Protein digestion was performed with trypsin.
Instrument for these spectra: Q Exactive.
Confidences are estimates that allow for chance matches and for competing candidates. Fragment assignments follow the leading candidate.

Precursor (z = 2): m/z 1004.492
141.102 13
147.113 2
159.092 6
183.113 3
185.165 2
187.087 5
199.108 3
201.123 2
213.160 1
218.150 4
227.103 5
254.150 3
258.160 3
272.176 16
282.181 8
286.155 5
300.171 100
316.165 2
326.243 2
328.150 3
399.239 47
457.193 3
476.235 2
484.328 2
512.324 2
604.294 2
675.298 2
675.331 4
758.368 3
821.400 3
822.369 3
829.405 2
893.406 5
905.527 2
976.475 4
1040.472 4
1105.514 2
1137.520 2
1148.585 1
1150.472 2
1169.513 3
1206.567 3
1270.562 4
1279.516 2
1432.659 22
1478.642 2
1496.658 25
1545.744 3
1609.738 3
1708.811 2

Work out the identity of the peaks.
* 300.171 = b2
* 399.239 = b3
* 1496.658 = y13
* 1432.659 = y13-CH4SO
* 272.176 = a2
* 159.092 = immonium W
* 286.155 = int. WV
* 227.103 = int. PE
* 893.406 = y8
* 1040.472 = y9
* 675.331 = y6
* 1270.562 = y11
* 218.150 = y2
* 976.475 = y9-CH4SO
* 1545.744 = y14-CH4SO
* 328.150 = int. PET
* 258.160 = int. WV-CO
* 1206.567 = y11-CH4SO
* 758.368 = y7-CH4SO
* 1609.738 = y14
* 822.369 = y7
* 457.193 = int. PETE
* 1169.513 = y10
* 199.108 = int. PE-CO
* 476.235 = y4
* 829.405 = y8-CH4SO
* 512.324 = b4
* 1105.514 = y10-CH4SO
* 1478.642 = y13-H2O
* 185.165 = int. VL-CO
* 147.113 = y1
* 675.298 = int. PETEFA
* 604.294 = y5
* 484.328 = a4
* 201.123 = y2-NH3
* 1708.811 = y15
* 213.160 = int. VL

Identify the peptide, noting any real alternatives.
{"LWVLPETEFAM(ox)AQEEAK": "secure"}

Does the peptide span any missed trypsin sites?
It has none.

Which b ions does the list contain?
b2, b3 and b4.

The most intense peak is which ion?
The identity of the m/z 300.171 peak is b2: the first 2 residues (LW), charge 1+.

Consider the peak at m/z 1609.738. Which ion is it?
It is y14 at m/z 1609.738: the last 14 residues (LPETEFAMAQEEAK), charge 1+.